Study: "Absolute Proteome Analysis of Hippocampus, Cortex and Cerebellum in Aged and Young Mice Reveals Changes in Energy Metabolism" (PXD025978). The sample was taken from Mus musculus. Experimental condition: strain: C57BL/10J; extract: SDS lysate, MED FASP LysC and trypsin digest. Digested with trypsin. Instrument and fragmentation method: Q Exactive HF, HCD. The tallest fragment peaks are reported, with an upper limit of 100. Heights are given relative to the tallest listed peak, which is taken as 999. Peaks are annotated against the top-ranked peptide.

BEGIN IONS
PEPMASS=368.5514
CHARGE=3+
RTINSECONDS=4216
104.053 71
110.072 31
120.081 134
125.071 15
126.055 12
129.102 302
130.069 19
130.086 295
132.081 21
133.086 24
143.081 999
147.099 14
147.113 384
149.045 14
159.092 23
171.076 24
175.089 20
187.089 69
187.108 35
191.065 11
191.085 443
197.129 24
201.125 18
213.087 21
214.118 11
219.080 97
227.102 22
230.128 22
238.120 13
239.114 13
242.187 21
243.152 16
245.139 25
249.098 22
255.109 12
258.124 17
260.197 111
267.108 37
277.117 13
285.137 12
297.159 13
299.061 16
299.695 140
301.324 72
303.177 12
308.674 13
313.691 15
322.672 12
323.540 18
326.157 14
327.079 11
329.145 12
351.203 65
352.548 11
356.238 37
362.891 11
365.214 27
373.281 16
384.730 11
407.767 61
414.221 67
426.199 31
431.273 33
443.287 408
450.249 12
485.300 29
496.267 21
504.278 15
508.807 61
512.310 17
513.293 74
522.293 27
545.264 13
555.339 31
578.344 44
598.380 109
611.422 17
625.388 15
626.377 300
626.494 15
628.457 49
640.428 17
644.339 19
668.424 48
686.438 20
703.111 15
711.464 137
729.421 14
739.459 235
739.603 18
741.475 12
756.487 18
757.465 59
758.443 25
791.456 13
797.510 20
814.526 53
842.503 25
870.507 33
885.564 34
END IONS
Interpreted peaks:
* 147.11 = y(1)+ +K
* 260.20 = y(2)+ +L
* 373.28 = y(3)+ +L
* 814.53 = y(6)+ +WRV
* 407.77 = y(6)++
* 885.56 = y(7)+ +A
* 443.29 = y(7)++
* 508.81 = y(8)++ +M
* 219.08 = b(2)+ +SM
* 129.10 = y(1)-H2O+
* 130.09 = y(1)-NH3+
* 242.19 = y(2)-H2O+
* 611.42 = y(5)-NH3+
* 797.51 = y(6)-NH3+
* 191.09 = a(2)+
* 414.22 = int. AWR
* 513.29 = int. AWRV
* 545.26 = int. MAWR
* 555.34 = int. WRVL
* 104.05 = Imm-M
* 159.09 = Imm-W
Suggested sequence: SMAWRVLLK - firm, 99%
Monoisotopic mass: 1102.6321 Da
Precursor mass error: +0.2 ppm
Matched intensity: 41%
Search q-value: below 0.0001
Protein's organism: Mus musculus
Measured neutral mass: 1102.632 Da
Stretches of unproven order: W4-V6